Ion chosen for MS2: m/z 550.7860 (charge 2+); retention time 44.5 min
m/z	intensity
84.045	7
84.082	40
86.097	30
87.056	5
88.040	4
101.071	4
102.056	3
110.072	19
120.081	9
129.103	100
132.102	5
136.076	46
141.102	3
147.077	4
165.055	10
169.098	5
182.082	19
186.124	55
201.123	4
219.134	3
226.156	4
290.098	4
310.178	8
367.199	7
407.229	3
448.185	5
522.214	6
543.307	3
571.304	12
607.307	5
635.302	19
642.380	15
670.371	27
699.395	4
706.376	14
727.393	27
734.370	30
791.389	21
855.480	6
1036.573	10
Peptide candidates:
  RM(ox)SMLVGKY: low
  RMSM(ox)LVGKY: low
Protein: Colorectal mutant cancer protein (MCC, P23508) | Residues: 430-438 | Precursor neutral mass: 1099.557 Da
Explained peaks for the leading candidate:
84.045	7	n/a
84.082	40	imm. K-NH3
86.097	30	imm. L/I
87.056	5	n/a
88.040	4	n/a
101.071	4	n/a
102.056	3	n/a
110.072	19	n/a
120.081	9	n/a
129.103	100	n/a
132.102	5	n/a
136.076	46	imm. Y
141.102	3	n/a
147.077	4	n/a
165.055	10	n/a
169.098	5	n/a
182.082	19	y1
186.124	55	n/a
201.123	4	n/a
219.134	3	n/a
226.156	4	n/a
290.098	4	n/a
310.178	8	y2
367.199	7	y3
407.229	3	n/a
448.185	5	n/a
522.214	6	b4
543.307	3	n/a
571.304	12	b5-CH4SO
607.307	5	a5
635.302	19	b5
642.380	15	n/a
670.371	27	b6-CH4SO
699.395	4	n/a
706.376	14	a6
727.393	27	b7-CH4SO
734.370	30	b6
791.389	21	b7
855.480	6	n/a
1036.573	10	n/a

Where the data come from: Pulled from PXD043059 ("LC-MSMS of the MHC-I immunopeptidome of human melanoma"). Sample: Homo sapiens. Recorded for this sample: extract: MHC class I immunoprecipitated peptides. The peptides went into the measurement without being digested by a protease. Which instrument? orbitrap.